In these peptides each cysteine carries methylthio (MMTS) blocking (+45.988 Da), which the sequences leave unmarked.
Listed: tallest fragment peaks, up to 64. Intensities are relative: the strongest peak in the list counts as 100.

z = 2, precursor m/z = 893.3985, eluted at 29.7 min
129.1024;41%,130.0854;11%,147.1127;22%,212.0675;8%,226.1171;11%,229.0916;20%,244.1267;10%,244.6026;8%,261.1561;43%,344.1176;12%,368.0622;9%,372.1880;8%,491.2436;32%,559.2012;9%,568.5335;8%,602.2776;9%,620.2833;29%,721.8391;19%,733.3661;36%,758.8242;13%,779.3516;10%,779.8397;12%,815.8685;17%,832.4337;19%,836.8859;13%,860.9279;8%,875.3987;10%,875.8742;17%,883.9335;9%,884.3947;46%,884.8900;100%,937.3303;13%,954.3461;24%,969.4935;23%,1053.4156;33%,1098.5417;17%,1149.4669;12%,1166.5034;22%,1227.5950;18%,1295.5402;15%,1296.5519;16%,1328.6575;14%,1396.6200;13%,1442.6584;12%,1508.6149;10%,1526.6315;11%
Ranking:
* NNDNTEEHVLETENK: 99%
Precursor mass error: +0.6 ppm | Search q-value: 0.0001 | Species: Rattus norvegicus | Precursor neutral mass: 1784.782 Da | Residues the ladder does not order: N4-T5, T12-E13
Identified fragments: {"884.89": "parent-NH3²⁺", "884.39": "parent-H2O²⁺", "261.16": "y2", "129.10": "y1-H2O", "733.37": "y6", "1053.42": "b9", "491.24": "y4", "620.28": "y5", "954.35": "b8", "969.49": "y8", "1166.50": "b10", "147.11": "y1", "229.09": "b2", "832.43": "y7", "721.84": "y12²⁺", "1227.60": "y10", "1098.54": "y9", "1296.55": "b11 M+1", "1295.54": "b11", "937.33": "b8-NH3", "344.12": "b3", "1149.47": "b10-NH3", "1442.66": "y12", "130.09": "y1-NH3", "1508.61": "b13-NH3", "779.35": "y13²⁺", "244.13": "y2-NH3", "559.20": "b5", "602.28": "y5-H2O", "212.07": "b2-NH3", "372.19": "y3-H2O"}

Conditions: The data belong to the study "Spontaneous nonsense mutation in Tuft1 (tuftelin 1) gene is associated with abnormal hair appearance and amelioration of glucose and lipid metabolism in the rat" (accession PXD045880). The sample was taken from Rattus norvegicus. Conditions of this sample: strain: BXH6 recombinant inbred; material: liver; genotype: wild type. The peptides come from proteins digested with trypsin. Recorded with HCD fragmentation (instrument: Orbitrap Exploris 480).